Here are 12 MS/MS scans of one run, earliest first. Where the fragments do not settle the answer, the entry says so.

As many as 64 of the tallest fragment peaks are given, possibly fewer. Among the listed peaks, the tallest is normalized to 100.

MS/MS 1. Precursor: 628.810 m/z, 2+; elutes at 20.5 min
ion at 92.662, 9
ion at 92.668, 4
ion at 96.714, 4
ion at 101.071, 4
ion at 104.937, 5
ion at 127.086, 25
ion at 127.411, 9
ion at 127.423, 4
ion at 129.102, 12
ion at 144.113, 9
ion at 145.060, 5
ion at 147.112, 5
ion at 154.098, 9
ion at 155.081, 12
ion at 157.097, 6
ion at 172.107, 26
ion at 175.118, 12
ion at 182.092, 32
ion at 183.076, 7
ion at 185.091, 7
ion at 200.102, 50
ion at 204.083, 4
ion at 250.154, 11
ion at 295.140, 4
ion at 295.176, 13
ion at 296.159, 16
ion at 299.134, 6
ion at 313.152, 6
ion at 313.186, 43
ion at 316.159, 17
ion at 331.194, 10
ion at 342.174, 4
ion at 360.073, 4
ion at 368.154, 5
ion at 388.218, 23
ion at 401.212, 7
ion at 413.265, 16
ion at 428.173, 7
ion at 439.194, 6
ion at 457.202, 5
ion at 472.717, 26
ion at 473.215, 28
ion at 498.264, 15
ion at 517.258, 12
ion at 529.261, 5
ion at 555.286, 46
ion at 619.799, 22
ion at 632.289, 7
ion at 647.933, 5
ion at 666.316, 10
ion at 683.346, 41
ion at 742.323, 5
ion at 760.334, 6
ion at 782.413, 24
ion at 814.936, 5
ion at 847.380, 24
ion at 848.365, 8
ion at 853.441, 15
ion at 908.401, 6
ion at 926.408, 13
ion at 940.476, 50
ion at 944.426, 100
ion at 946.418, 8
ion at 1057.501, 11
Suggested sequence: QALPSQDEGPSK
How sure: very strong, 99%
Fragment annotation: y9 (944.426), b2 (200.102), b3 (313.186), b2-H2O (182.092), y9^2 isotope (473.215), a2 (172.107), y9^2 (472.717), internal GP-CO (127.086), y8 (847.380), y4 (388.218), prec-H2O^2 (619.799), b3-NH3 (296.159), b3-H2O (295.176), b9 (926.408), y1-H2O (129.102), y5 (517.258), internal GP (155.081), y10 (1057.501), y3 (331.194), b2-NH3 (183.076), y6 (632.289), internal PSQD (428.173), internal PS (185.091), internal PS-CO (157.097), internal PSQ (313.152), y7 (760.334), b9-H2O (908.401), y10^2 (529.261), y7-H2O (742.323), y1 (147.112), internal PSQ-H2O (295.140), a1 (101.071)

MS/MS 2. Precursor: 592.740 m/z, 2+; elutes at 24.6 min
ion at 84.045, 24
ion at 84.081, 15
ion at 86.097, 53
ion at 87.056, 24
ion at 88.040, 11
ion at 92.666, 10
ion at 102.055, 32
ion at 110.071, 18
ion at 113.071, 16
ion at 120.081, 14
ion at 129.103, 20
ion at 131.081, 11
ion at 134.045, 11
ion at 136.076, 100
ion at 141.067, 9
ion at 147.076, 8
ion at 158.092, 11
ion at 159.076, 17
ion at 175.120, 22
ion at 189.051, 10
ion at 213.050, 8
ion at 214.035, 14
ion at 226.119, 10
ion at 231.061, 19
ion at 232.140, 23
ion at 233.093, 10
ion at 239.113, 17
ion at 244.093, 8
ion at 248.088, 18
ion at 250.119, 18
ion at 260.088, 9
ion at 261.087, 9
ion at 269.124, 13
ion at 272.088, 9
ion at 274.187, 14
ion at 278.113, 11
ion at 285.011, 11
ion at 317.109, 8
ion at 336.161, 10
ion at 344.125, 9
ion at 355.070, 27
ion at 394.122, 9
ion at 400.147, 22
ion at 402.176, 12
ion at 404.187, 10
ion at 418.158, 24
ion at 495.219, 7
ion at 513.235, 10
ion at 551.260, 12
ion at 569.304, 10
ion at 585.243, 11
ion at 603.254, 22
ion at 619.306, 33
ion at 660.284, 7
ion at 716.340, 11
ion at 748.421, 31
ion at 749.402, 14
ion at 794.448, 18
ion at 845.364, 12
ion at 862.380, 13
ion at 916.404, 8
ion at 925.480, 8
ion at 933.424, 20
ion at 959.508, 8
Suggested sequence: TGSGDIENYND
How sure: very strong, 99%
Fragment annotation: immonium Y (136.076), immonium L/I (86.097), immonium E (102.055), b5 (418.158), immonium E-H2O (84.045), immonium N (87.056), b5-H2O (400.147), y2-NH3 (231.061), y2 (248.088), b2 (159.076), y1 (134.045), a2 (131.081), immonium D (88.040), b6-H2O (513.235), internal SGD (260.088), y3-NH3 (394.122), b2-H2O (141.067), internal GSGD (317.109), b7 (660.284)

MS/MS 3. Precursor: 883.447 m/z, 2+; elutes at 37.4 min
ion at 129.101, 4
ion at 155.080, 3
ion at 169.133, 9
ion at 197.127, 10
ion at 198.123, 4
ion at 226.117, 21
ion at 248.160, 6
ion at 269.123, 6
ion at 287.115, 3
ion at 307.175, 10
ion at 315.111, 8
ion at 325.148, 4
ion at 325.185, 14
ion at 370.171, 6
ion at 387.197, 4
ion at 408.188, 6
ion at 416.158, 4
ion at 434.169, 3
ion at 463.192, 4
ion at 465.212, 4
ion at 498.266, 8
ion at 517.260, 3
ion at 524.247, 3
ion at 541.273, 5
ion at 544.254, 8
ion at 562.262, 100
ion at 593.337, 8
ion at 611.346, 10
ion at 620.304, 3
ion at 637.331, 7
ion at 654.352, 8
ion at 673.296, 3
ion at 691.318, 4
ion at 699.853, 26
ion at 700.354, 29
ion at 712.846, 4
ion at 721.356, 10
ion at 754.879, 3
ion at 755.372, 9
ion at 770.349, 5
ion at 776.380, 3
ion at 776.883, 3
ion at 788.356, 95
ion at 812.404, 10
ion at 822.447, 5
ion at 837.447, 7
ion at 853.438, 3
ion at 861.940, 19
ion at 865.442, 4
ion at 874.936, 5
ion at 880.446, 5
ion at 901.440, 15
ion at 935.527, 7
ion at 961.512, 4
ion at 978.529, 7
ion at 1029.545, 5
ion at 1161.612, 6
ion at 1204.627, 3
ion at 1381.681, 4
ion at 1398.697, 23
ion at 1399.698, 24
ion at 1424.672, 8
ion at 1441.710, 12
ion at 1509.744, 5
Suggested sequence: (+43.01)-VPQPGNTKIPEPGC(+57.02)TK
How sure: very weak, 35%
Also possible: VPQPGNTK(+43.01)IPEPGC(+57.02)TK, very weak, 20%
Same sequence; the site is what is uncertain.
Fragment annotation, assuming the first: y5 (562.262), y7 (788.356), y13^2 isotope (700.354), y13^2 (699.853), y13 isotope (1399.698), y13 (1398.697), internal PQ (226.117), y8 (901.440), y15^2 (812.404), internal PGNTKI (611.346), y14-NH3^2 (755.372), internal PGNTK (498.266), y5-H2O (544.254), internal PGC(+57.02) (315.111), b9 (978.529), y3 (408.188), y2 (248.160), internal PGN (269.123), internal PGNT (370.171), prec-NH3^2 (874.936), y9 (1029.545), y7-H2O (770.349), y14-NH3 (1509.744), internal PGC(+57.02)T (416.158), b8 (865.442), b9-NH3 (961.512), y4 (465.212), y1-H2O (129.101), internal PQ-CO (198.123), y13-NH3 (1381.681), y6-H2O (673.296), internal PG (155.080), y14-H2O^2 (754.879), b11 (1204.627)

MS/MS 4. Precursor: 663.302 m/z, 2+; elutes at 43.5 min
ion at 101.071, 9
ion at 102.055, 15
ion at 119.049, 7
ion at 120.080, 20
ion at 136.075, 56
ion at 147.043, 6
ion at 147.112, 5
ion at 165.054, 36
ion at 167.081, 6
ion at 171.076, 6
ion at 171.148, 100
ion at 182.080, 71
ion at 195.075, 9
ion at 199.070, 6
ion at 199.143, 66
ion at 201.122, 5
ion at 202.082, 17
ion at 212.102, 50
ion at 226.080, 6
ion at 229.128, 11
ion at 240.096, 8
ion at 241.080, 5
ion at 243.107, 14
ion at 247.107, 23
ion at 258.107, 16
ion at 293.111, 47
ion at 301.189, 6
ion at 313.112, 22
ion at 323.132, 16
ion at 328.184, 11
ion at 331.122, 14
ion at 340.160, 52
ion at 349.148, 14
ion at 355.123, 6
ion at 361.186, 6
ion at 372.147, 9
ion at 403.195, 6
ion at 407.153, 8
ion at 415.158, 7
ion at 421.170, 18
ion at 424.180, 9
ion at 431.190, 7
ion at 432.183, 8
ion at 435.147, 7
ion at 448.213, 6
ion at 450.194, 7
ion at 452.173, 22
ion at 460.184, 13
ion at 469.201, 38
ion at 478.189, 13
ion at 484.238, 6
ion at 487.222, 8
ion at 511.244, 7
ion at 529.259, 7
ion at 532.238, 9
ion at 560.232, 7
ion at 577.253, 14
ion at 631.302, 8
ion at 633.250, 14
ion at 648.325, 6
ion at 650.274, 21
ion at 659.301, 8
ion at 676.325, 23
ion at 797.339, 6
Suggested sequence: VVESNFPNQEY
How sure: very strong, 99%
Fragment annotation: a2 (171.148), y1 (182.080), b2 (199.143), immonium Y (136.075), internal PNQ (340.160), internal PN (212.102), y2-H2O (293.111), internal PNQE (469.201), b6 (676.325), internal ESN-H2O (313.112), y5 (650.274), immonium F (120.080), y3-H2O (421.170), internal SN (202.082), internal QE (258.107), immonium E (102.055), internal SNF (349.148), y5-NH3 (633.250), internal NQ (243.107), internal ESN (331.122), internal ESNF (478.189), b3 (328.184), immonium Q (101.071), internal NQE (372.147), b6-NH3 (659.301), internal QE-H2O (240.096), b5 (529.259), b5-H2O (511.244), y6 (797.339)

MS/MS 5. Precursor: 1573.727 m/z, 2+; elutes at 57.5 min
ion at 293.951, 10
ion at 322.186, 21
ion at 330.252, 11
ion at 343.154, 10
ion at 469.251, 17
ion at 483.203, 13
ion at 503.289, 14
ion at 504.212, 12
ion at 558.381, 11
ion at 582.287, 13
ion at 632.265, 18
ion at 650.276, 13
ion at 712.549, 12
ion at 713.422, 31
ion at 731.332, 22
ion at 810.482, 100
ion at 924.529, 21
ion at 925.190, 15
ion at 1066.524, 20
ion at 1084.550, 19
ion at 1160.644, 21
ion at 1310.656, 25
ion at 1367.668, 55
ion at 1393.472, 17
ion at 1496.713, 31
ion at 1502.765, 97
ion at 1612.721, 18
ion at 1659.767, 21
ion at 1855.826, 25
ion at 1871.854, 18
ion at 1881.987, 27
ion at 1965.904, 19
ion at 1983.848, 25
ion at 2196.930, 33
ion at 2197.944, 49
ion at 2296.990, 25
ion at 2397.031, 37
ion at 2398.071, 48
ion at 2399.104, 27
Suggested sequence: SAMSTATVTVN(+0.98)VEDQDEGPEC(+57.02)NPPIQTVR
How sure: weak, 40%
Also possible: SAMSTATVTVNVEDQ(+0.98)DEGPEC(+57.02)NPPIQTVR, very weak, 20%
Same sequence; the site is what is uncertain.
Fragment annotation, assuming the first: y7 (810.482), y12 (1367.668), y19 (2197.944), y21 (2398.071), y13 (1496.713), y6 (713.422), y11 (1310.656), y20 (2296.990), y17 (1983.848), b8-H2O (731.332), y8 (924.529), y9-H2O (1066.524), y9 (1084.550), b7-H2O (632.265), y4 (503.289), b7 (650.276)

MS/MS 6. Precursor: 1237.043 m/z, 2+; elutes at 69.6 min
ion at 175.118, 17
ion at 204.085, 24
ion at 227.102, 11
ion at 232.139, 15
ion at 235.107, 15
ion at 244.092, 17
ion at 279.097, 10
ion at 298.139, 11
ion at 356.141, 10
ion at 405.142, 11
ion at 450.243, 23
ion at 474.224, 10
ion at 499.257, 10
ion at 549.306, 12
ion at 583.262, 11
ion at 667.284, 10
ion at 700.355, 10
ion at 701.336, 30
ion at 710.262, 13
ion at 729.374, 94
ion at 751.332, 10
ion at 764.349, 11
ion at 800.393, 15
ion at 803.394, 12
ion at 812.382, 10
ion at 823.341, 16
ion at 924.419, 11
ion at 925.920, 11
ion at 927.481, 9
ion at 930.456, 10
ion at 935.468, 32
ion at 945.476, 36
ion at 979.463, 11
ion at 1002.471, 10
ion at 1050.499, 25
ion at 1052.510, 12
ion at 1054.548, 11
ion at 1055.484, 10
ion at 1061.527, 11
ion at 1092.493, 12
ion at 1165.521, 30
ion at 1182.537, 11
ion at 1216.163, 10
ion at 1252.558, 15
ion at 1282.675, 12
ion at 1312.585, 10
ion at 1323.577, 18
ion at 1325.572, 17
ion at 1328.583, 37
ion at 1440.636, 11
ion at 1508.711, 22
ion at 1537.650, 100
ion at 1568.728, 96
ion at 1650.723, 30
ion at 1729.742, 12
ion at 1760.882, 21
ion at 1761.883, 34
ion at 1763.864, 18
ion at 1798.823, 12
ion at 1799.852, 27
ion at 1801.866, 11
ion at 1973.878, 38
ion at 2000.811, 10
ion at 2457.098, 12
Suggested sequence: STDYDQILPDC(+57.02)YSWPEEVQK
How sure: strong, 90%
Fragment annotation: y12 (1537.650), y6 (729.374), y13 (1650.723), y9 (1165.521), y14 (1763.864), y10 (1325.572), b7 (823.341), b6 (710.262), y11 (1440.636), internal PEE (356.141), y8 (1002.471)

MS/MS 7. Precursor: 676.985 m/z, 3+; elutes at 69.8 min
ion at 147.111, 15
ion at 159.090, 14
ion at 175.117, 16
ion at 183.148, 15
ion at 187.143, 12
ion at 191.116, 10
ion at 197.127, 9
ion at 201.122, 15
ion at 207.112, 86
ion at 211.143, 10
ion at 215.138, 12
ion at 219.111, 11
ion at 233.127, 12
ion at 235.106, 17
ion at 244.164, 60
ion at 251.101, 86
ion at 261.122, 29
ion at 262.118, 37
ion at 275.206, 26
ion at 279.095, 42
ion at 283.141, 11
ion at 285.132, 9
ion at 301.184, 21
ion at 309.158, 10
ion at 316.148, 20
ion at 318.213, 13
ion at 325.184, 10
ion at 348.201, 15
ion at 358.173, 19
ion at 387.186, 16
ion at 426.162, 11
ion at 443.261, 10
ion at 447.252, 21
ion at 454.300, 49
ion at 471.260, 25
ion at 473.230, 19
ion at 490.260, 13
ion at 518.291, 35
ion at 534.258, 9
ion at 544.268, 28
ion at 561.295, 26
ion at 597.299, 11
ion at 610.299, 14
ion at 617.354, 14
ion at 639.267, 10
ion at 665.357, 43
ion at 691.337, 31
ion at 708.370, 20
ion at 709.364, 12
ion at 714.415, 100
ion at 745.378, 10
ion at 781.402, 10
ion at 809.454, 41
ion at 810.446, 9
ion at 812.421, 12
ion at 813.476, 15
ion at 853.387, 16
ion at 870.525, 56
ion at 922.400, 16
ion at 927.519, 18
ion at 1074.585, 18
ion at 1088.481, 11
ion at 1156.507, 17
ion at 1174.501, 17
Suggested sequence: SFPLHFDENSFFAGDK(+43.01)K
How sure: very weak, 35%
Fragment annotation: a2 (207.112), y6-NH3 (691.337), y5-NH3 (544.268), y5 (561.295), y2-NH3 (301.184), y6 (708.370), y4-NH3 (473.230), b2 (235.106), b10 (1174.501), b10-H2O (1156.507), internal PLH (348.201), y1 (147.111), internal PLHFD (610.299), y4 (490.260), y2 (318.213)

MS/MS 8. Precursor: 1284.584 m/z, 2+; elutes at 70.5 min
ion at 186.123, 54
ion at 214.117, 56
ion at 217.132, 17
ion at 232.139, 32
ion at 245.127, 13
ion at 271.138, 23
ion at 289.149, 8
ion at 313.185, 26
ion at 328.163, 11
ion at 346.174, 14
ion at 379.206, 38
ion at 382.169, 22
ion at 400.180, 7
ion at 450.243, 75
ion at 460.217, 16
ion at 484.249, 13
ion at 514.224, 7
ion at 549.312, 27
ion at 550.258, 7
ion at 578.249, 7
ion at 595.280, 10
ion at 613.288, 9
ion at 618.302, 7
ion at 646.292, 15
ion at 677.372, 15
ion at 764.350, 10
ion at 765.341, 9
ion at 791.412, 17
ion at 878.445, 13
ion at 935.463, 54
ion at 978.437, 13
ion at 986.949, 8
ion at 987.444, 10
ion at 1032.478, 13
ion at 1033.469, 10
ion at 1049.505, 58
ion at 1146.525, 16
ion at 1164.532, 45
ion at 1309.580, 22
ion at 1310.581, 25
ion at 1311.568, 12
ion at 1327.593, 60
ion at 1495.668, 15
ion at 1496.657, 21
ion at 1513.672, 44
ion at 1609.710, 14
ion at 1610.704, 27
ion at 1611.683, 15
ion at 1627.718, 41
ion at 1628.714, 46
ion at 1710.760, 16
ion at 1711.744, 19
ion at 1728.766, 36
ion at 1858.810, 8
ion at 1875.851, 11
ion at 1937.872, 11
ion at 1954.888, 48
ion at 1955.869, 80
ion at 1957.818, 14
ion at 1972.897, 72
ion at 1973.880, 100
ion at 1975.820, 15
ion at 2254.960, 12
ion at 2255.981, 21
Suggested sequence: NVVDGQPFTN(-17.03)WYDNGSNQVAFGR
How sure: very weak, 35%
Also possible: NVVDGQ(-17.03)PFTNWYDNGSNQVAFGR, very weak, 10%
Same sequence; the site is what is uncertain.
Fragment annotation, assuming the first: y17 (1955.869), y4 (450.243), y12 (1327.593), y10 (1049.505), b2 (214.117), a2 (186.123), y9 (935.463), y11 (1164.532), y13 (1513.672), y3 (379.206), y2 (232.139), y5 (549.312), b3 (313.185), y12-H2O isotope (1310.581), y12-H2O (1309.580), y13-NH3 (1496.657), y15 (1711.744), internal PF-CO (217.132), y7 (791.412), y11-H2O (1146.525), y6 (677.372), y13-H2O (1495.668), internal PFT (346.174), y17^2 (978.437), y10-NH3 (1032.478), y8 (878.445), internal PF (245.127), internal PFT-H2O (328.163), b6-H2O (595.280), b6 (613.288), y16 (1858.810), internal VDGQ (400.180)

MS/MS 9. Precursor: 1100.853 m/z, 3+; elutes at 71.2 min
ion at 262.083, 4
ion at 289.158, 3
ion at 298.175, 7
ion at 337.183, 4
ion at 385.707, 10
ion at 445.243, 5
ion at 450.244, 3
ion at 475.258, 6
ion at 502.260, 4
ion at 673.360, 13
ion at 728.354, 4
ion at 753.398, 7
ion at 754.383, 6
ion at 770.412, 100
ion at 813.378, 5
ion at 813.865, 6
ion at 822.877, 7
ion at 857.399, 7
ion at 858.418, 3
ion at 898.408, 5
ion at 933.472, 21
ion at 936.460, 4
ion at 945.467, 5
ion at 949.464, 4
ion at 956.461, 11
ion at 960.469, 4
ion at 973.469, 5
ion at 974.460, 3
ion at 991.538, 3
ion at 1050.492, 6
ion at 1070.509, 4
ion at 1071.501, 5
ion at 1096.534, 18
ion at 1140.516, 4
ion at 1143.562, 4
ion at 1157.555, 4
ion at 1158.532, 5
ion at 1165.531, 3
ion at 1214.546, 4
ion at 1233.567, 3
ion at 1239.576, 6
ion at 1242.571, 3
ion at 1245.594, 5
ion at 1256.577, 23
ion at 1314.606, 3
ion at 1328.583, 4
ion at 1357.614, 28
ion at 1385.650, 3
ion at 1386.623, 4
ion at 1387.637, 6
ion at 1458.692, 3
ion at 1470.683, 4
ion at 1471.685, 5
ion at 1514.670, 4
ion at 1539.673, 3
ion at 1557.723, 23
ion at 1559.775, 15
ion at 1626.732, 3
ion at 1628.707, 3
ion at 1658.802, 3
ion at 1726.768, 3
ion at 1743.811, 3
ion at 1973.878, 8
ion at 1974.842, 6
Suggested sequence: SPIFGPEEVN(+0.98)SVEGNSVSITC(+57.02)YYPPTSVNR
How sure: weak, 40%
Also possible: SPIFGPEEVNSVEGNSVSITC(+57.02)YYPPTSVNR at M+1, weak, 40%; SPIFGPEEVNSVEGN(+0.98)SVSITC(+57.02)YYPPTSVNR, very weak, 15%
Fragment annotation, assuming the first: y7 (770.412), y11 (1357.614), y10 (1256.577), b15 (1557.723), y8 (933.472), y9 (1096.534), y6 (673.360), b9 (956.461), y7^2 (385.707), y7-NH3 (753.398), b3 (298.175), b8 (857.399), b13 isotope (1387.637), y4 (475.258), b12-H2O (1239.576), y12 isotope (1471.685), b4 (445.243), b11 (1158.532), b10 (1071.501), b11-H2O (1140.516), internal TC(+57.02) (262.083), b13 (1386.623), b7 (728.354), y12 (1470.683), b5 (502.260), y6^2 (337.183), y2 (289.158), b15-H2O (1539.673), b16-H2O (1626.732), b17 (1743.811), b17-NH3 (1726.768)

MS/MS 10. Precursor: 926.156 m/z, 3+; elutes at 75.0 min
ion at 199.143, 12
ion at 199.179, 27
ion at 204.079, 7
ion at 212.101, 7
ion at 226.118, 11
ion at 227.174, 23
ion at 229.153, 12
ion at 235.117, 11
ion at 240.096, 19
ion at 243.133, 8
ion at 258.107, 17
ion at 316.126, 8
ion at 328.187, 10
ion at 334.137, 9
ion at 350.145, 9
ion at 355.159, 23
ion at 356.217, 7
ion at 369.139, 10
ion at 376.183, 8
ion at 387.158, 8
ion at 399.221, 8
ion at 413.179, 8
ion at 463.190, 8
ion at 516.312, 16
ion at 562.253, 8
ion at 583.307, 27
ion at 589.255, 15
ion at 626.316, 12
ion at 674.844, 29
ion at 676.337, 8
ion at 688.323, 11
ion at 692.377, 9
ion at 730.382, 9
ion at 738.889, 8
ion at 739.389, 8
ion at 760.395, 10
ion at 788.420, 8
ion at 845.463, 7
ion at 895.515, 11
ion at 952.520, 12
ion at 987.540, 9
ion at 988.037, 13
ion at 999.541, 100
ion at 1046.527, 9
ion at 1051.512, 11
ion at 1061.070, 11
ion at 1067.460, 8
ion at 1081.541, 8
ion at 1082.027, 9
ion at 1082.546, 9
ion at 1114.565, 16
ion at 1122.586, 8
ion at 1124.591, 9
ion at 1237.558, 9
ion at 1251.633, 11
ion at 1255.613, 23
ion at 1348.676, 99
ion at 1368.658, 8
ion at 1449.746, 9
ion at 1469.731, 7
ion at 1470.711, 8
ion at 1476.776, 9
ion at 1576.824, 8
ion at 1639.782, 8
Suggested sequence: no peptide assigned

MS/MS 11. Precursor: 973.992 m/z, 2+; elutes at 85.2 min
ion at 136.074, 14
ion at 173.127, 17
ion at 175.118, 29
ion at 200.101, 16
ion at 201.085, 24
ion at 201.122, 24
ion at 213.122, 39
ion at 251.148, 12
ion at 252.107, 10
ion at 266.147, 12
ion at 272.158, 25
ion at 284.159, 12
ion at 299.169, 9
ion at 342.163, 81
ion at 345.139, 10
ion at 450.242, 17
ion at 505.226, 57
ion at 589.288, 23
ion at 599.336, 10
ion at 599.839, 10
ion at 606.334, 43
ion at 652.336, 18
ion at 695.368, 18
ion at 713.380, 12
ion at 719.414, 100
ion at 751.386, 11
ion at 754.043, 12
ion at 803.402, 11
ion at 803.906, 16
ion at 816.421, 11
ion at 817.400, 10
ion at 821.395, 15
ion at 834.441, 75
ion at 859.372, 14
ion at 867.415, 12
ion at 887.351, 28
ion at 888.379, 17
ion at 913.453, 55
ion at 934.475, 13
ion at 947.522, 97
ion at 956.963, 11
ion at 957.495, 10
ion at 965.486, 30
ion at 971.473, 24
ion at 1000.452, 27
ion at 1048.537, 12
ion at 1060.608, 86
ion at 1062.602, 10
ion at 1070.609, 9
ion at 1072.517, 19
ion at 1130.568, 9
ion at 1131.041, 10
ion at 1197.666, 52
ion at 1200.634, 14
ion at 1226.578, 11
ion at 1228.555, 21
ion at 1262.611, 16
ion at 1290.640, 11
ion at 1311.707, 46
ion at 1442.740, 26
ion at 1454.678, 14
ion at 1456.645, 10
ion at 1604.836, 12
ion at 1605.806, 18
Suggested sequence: (+27.99)-IAEYMNHLIDIGVAGFR
How sure: strong, 85%
Fragment annotation: y7 (719.414), y9 (947.522), y10 (1060.608), b3 (342.163), y8 (834.441), b4 (505.226), y11 (1197.666), y12 (1311.707), y6 (606.334), b2 (213.122), y1 (175.118), b8 (1000.452), y13 (1442.740), internal AE (201.085), b10 (1228.555), y14 (1605.806), y4 (450.242), y14^2 isotope (803.906), immonium Y (136.074), internal HL (251.148), y14^2 (803.402), y11^2 isotope (599.839), internal NH (252.107), y11^2 (599.336)

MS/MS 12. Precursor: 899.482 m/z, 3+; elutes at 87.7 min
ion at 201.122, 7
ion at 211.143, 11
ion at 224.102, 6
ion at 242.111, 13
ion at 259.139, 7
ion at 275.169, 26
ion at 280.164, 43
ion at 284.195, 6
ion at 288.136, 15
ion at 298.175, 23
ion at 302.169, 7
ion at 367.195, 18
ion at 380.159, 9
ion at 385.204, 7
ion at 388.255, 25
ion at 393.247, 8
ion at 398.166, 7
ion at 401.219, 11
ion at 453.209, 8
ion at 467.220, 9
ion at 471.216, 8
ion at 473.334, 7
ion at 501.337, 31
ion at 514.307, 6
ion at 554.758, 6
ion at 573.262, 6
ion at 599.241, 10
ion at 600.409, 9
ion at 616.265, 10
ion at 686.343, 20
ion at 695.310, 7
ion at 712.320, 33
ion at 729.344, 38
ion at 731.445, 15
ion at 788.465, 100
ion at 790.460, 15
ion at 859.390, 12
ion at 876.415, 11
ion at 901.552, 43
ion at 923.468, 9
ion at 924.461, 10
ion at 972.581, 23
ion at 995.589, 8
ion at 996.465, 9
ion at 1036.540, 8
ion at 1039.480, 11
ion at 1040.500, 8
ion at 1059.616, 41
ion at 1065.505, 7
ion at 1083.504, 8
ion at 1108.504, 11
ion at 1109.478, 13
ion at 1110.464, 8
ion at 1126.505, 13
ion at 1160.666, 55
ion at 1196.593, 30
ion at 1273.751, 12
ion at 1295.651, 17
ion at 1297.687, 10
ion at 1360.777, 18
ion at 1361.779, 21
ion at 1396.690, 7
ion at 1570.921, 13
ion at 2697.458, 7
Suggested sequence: SK(+43.01)ENNIFYSPISITSALGMVLLGAK
How sure: strong, 85%
Also possible: (+43.01)-SKENNIFYSPISITSALGMVLLGAK, very weak, 5%
Same sequence; the site is what is uncertain.
Fragment annotation, assuming the first: y8 (788.465), y12 (1160.666), y9 (901.552), internal SPI-H2O (280.164), y11 (1059.616), b6 (729.344), b6-NH3 (712.320), y5 (501.337), y3 (275.169), y4 (388.255), internal SPI (298.175), y10 (972.581), y14 isotope (1361.779), y14 (1360.777), y7 (731.445), internal GMV (288.136), y16 (1570.921), b9-NH3 (1109.478), b9 (1126.505), b2-NH3 (242.111), b7-NH3 (859.390), y13 (1273.751), b7 (876.415), internal PI (211.143), b8 (1039.480), internal LGMV (401.219), b9-H2O (1108.504), b5 (616.265), b5-NH3 (599.241), y6 (600.409), internal FYS-H2O (380.159), b19-NH3^2 (1040.500), internal ENNI (471.216), b2 (259.139), internal SPIS (385.204), internal FYS (398.166), internal SIT (302.169), y2-NH3 (201.122), internal LLG (284.195), b9-H2O^2 (554.758)

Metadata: Source species: Homo sapiens. Saliva from people presenting with symptoms suggestive of tuberculosis was profiled by label-free shotgun proteomics to find candidate diagnostic protein biomarkers. Eleven confirmed TB cases were age-matched with eleven patients with other respiratory diseases, and pooled TB and non-TB samples were also run. Experimental condition: material: saliva. For digestion, trypsin was used. Peptides were fragmented with HCD and the spectra were recorded on Q Exactive.